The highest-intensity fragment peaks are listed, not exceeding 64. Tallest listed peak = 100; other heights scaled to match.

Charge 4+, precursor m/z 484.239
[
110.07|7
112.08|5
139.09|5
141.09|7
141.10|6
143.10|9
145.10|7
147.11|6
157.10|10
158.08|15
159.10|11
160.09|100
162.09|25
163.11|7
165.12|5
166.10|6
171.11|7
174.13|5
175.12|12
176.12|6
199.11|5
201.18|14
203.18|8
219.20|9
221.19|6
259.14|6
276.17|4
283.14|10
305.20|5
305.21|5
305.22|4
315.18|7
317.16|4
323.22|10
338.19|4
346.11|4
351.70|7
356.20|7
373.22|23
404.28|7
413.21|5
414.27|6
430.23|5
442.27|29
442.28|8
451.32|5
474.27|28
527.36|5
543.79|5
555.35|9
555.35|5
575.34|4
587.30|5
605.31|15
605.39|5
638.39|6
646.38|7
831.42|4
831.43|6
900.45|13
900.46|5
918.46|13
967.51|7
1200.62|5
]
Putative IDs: {"(+304.21)-HLM(+15.99)ESPANEMTPTR": "99%"}
Intensity explained: 34%; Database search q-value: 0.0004; From protein: Cytosol aminopeptidase (Lap3, Q9CPY7); Measured neutral mass: 1932.927 Da
Peak labels: Imm-H at 110.07; y1 at 175.12; y2-NH3 at 259.14; y2 at 276.17; internal PAN at 283.14; tag ion at 305.22; b3^2 at 351.70; y3 at 373.22; a1 at 414.27; b1 at 442.27; y4 at 474.27; a2 at 527.36; b7^2 at 543.79; b2 at 555.35; y5-H2O at 587.30; y5 at 605.31; b3-CH4SO at 638.39; b4 at 831.43; b5-H2O at 900.46; b5 at 918.46; b8 at 1200.62

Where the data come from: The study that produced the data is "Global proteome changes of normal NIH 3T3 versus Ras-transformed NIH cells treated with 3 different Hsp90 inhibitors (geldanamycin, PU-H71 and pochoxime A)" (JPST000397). The material is from Mus musculus. The peptides result from digestion with trypsin. Instrument used: TripleTOF 5600.